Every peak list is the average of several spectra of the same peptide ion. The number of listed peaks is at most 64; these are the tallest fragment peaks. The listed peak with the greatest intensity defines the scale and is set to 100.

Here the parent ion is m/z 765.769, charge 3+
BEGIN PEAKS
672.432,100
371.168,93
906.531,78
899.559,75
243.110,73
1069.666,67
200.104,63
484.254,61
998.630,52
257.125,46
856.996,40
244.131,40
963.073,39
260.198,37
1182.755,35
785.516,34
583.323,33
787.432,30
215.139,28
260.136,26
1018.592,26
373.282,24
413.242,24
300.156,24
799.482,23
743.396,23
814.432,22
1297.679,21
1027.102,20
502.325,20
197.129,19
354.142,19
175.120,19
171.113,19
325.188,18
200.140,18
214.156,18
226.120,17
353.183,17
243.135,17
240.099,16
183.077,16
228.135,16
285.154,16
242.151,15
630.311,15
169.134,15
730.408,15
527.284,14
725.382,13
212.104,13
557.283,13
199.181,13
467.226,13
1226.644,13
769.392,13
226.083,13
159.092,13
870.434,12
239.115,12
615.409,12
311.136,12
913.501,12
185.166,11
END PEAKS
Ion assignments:
260.20 → y2
373.28 → y3
502.33 → y4
615.41 → y5
672.43 → y6
785.52 → y7
899.56 → y8
998.63 → y9
1069.67 → y10
1182.76 → y11
799.48 → y15 2+
857.00 → y16 2+
906.53 → y17 2+
963.07 → y18 2+
1027.10 → y19 2+
243.11 → b2
371.17 → b3
484.25 → b4
583.32 → b5
769.39 → b7
870.43 → b8
557.28 → b10 2+
1226.64 → b11
1297.68 → b12
226.08 → b2-NH3
354.14 → b3-NH3
467.23 → b4-NH3
171.11 → int. AV
200.14 → int. NI-CO
214.16 → int. QI-CO
215.14 → int. LE-CO
228.14 → int. NI
242.15 → int. QI
243.14 → int. LE
244.13 → int. DK
257.13 → int. QQ
285.15 → int. AVN
300.16 → int. GLE
413.24 → int. IGLE
Top hit: (carb)-AQQIVDATDKLAVNIGLEILK
Confidence: almost certain, 99%
Chemical formula: C101H175N27O33; Calculated mass: 2294.2846 Da; Cleavages seen: 17 of 20; From protein: Transaldolase B (talB, P0A870); Position in protein: 67-87; Organism: Escherichia coli; Stretches of unproven order: A1-Q2, D9-K10, L20-K21

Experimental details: Source species: Escherichia coli. The method of fragmentation was HCD.